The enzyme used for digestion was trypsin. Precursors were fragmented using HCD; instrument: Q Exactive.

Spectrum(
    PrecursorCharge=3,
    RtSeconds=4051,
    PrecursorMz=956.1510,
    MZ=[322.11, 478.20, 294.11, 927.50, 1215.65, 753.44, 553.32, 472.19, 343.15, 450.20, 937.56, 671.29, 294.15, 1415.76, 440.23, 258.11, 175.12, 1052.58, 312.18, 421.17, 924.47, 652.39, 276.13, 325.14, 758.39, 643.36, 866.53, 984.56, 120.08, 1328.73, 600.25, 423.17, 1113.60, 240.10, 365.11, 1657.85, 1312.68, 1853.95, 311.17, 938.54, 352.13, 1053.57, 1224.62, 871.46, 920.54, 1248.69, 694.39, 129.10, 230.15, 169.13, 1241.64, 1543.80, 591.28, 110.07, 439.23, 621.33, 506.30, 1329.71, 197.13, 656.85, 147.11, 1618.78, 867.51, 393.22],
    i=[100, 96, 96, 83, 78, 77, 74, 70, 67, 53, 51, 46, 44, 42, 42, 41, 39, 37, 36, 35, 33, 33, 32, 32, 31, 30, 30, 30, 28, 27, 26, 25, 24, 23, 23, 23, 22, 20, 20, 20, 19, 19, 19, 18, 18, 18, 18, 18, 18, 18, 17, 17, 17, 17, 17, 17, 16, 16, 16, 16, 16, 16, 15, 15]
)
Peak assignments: 175.12 is y1 +R | 312.18 is y2 +H | 440.23 is y3 +Q | 553.32 is y4 +L | 652.39 is y5 +V | 753.44 is y6 +T | 866.53 is y7 +L | 937.56 is y8 +A | 1052.58 is y9 +D | 1215.65 is y10 +Y | 1328.73 is y11 +I | 1415.76 is y12 +S | 1543.80 is y13 +Q | 1657.85 is y14 +N | 1853.95 is y16 +PV | 927.50 is y16²⁺ | 1329.71 is y24²⁺ | 322.11 is b3 +C[Trioxidation]GI | 421.17 is b4 +V | 478.20 is b5 +G | 591.28 is b6 +I | 920.54 is y8-NH3 | 294.11 is a3 | 450.20 is a5 | 169.13 is PV-CO internal | 197.13 is PV internal | 276.13 is AGF internal | 311.17 is PVN internal | 352.13 is GFM[Oxidation] internal | 423.17 is AGFM[Oxidation] internal | 110.07 is H immonium | 120.08 is F immonium
Match: C[Trioxidation]GIVGIAGFM[Oxidation]PVNQSIYDALTVLQHR (0.85)
Calculated monoisotopic mass: 2865.4153 Da
Error: +5.5 ppm
Share of listed intensity explained: 61%
Backbone bonds with an ion: 20 of 25
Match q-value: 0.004
Order taken from the database: C1-G2, A7-M10, P11-V12